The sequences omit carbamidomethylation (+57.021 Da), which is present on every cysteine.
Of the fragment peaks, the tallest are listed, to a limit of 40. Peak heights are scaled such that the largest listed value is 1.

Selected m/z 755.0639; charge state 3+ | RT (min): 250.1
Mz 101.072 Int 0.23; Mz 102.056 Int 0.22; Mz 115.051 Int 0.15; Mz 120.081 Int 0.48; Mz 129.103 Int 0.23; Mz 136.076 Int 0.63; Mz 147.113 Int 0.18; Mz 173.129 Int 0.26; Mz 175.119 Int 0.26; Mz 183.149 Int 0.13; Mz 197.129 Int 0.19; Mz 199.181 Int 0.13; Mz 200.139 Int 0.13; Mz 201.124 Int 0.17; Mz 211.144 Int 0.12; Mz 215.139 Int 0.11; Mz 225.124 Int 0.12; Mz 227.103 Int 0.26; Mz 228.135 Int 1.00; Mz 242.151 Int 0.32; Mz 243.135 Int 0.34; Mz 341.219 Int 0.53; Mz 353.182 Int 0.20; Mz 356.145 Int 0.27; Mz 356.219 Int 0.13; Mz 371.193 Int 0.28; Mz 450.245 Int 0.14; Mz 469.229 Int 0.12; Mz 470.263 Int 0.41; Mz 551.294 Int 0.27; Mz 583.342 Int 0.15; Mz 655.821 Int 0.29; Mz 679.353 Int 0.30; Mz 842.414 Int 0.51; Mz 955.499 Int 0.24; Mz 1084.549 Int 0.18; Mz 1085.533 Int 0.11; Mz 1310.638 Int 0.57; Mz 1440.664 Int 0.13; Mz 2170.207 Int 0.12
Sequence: [Carbamyl]-ALLELQLEPEELYQTFQR
Confidence: 99%
Mods: carbamylation on the N-terminus
Chemical formula: C102H159N25O33
Error: +7.4 ppm
Share of listed intensity explained: 83%
Bond coverage: 13 of 17
Neutral mass: 2262.170 Da
Stretches of unproven order: Q6-E8, P9-E10, F16-Q17
Assignments: 175.12 y1, 450.25 y3, 551.29 y4, 679.35 y5, 842.41 y6, 955.50 y7, 1084.55 y8, 1310.64 y10, 655.82 y10²⁺, 115.05 b1, 228.14 b2, 341.22 b3, 470.26 b4, 583.34 b5, 200.14 a2, 215.14 internal LE-CO, 225.12 internal LE-H2O, 227.10 internal EP, 242.15 internal LQ, 243.14 internal LE, 353.18 internal ELQ-H2O, 356.15 internal EPE, 356.22 internal LLE, 371.19 internal ELQ, 469.23 internal LEPE, 101.07 immonium Q, 102.06 immonium E, 120.08 immonium F, 136.08 immonium Y

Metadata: Sampled organism(s): Homo sapiens. Sample conditions: material: cell line; strain: IGROV1CP. For digestion, trypsin was used. Fragmentation used: HCD.